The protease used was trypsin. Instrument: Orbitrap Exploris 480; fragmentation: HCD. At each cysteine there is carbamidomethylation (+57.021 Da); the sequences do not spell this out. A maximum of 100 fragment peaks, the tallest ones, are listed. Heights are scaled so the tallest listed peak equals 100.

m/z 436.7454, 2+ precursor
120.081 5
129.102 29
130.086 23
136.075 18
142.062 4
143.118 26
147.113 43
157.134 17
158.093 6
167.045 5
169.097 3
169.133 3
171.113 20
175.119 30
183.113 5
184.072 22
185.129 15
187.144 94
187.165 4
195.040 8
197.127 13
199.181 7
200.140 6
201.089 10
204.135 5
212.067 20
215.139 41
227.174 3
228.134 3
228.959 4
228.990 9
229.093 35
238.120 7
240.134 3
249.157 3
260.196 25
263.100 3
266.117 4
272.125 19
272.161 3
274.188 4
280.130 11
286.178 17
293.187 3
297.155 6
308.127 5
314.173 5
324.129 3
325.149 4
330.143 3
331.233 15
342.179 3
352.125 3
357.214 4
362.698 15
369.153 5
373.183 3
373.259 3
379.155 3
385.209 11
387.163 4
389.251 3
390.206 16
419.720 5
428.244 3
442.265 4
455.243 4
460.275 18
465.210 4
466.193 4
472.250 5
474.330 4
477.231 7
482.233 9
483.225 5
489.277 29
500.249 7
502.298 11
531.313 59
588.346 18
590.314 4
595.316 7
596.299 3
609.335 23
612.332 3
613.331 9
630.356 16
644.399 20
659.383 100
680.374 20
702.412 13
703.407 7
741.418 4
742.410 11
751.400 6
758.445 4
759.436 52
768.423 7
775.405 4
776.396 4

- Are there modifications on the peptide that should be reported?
  Negative.

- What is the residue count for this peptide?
  Its length is 8 residues.

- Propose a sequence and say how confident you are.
  1. NNIAEAIK - high

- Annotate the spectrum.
  y1-H2O at 129.102; y1-NH3 at 130.086; y1 at 147.113; b2-NH3 at 212.067; b2 at 229.093; y2 at 260.196; int AEA at 272.125; int IAE at 314.173; b3-NH3 at 325.149; y3 at 331.233; b3 at 342.179; int IAEA at 385.209; y4-H2O at 442.265; y4 at 460.275; y5 at 531.313; y6 at 644.399; y7-NH3 at 741.418; y7 at 758.445
Further peaks fit a co-eluting peptide: LGNNTIIK, charge 2, m/z 436.76; its peaks: b2 at 171.113; y4 at 474.330; b5 at 500.249; b6 at 613.331; y6 at 702.412; y7 at 759.436